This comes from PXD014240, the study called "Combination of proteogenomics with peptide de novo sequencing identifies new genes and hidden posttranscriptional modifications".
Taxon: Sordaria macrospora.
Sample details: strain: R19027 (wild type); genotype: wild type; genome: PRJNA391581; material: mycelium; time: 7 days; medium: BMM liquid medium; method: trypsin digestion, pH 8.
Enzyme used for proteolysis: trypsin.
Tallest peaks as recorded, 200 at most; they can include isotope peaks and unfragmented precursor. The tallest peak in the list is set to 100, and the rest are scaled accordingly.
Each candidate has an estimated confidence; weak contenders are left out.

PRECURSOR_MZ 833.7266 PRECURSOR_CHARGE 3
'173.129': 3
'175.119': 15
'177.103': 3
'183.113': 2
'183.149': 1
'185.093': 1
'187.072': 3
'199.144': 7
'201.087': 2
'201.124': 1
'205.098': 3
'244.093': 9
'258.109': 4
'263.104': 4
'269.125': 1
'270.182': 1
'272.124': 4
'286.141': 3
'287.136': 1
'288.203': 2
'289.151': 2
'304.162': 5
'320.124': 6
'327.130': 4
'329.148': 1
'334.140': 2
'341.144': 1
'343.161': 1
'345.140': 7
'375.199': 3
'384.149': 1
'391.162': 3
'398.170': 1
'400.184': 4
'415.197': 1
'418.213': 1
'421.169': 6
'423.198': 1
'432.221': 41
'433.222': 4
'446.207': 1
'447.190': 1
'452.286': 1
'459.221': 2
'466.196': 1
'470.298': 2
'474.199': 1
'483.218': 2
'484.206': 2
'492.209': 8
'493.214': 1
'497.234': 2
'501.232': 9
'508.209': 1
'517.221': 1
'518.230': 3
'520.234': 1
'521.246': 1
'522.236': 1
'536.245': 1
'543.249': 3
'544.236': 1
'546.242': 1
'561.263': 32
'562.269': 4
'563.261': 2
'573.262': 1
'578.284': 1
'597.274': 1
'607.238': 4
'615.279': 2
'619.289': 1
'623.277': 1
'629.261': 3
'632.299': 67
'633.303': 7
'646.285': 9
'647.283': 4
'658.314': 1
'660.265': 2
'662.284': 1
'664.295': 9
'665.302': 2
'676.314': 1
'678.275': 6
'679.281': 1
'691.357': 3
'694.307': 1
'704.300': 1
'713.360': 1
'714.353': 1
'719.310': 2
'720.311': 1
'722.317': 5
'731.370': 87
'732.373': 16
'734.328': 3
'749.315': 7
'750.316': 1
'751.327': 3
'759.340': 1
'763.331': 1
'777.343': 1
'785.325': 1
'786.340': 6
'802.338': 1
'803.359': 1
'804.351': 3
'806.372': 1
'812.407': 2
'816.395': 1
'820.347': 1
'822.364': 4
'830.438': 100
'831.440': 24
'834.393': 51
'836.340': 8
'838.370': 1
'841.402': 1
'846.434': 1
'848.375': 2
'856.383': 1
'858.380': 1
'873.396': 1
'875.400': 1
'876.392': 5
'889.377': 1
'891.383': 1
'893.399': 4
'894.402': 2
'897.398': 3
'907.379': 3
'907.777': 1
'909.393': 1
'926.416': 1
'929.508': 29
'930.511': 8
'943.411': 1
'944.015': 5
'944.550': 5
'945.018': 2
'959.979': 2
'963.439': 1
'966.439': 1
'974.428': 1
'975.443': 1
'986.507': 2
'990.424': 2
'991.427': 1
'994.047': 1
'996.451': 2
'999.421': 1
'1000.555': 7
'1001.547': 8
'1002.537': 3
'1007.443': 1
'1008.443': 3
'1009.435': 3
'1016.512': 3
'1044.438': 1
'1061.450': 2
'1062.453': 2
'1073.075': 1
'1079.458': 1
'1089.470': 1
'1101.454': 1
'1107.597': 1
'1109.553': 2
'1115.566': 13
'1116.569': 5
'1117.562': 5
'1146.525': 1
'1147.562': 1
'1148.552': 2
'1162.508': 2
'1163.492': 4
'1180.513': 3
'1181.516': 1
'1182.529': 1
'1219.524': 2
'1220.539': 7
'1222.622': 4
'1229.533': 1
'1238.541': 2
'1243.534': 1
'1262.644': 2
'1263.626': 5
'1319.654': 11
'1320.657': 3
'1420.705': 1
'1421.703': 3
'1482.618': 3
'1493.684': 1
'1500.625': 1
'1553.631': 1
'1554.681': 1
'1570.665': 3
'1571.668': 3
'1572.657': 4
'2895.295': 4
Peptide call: GVDQTYSAADATGFDAVVVAEGAER
Match confidence: 99%
Other contenders: none in contention
Monoisotopic mass: 2498.1561 Da
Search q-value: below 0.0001
Source protein: Catalase (SMACR_06468, A0A8S8ZN54)
Precursor neutral mass: 2498.158 Da
Specificity: one end was not made by the enzyme
Order not fixed by the main ion series: G1-D3, D10-A11, D15-A16
Interpreted peaks:
830.438	y_8
731.370	y_7
632.299	y_6
432.221	y_4
561.263	y_5
929.508	y_9
831.440	y_8 M+1
732.373	y_7 M+1
175.119	y_1
1115.566	y_11
1319.654	y_13
664.295	b_6
501.232	b_5
244.093	internal DQ
646.285	b_6-H2O
930.511	y_9 M+1
633.303	y_6 M+1
199.144	internal VV
345.140	internal DQT
320.124	internal GFD
421.169	internal TGFD
1116.569	y_11 M+1
304.162	y_2
433.222	y_4 M+1
258.109	internal AAD
893.399	b_9
327.130	internal DQT-H2O
647.283	b_6-H2O M+1
272.124	b_3
1163.492	b_12-NH3
822.364	b_8
400.184	b_4
263.104	internal FD
562.269	y_5 M+1
375.199	y_3
751.327	b_7
1570.665	b_16
177.103	internal GF-CO
286.141	internal DAV
1571.668	b_16 M+1
804.351	b_8-H2O
391.162	internal GFDA
543.249	y_5-H2O
205.098	internal GF
187.072	internal AD
1320.657	y_13 M+1
1180.513	b_12
201.087	internal AE
1061.450	b_11-H2O
665.302	b_6 M+1
484.206	b_5-NH3
334.140	internal FDA
990.424	b_10-H2O
1062.453	b_11-H2O M+1
894.402	b_9 M+1
1162.508	b_12-H2O
483.218	b_5-H2O
615.279	y_6-NH3
1219.524	b_13-H2O
1262.644	y_12
1079.458	b_11
415.197	y_4-NH3
270.182	internal AVV
1182.529	b_12 M+2
713.360	y_7-H2O
1181.516	b_12 M+1
1553.631	b_16-NH3
1420.705	y_14
287.136	y_2-NH3
544.236	y_5-NH3
343.161	internal VDQ
329.148	internal AADA
991.427	b_10-H2O M+1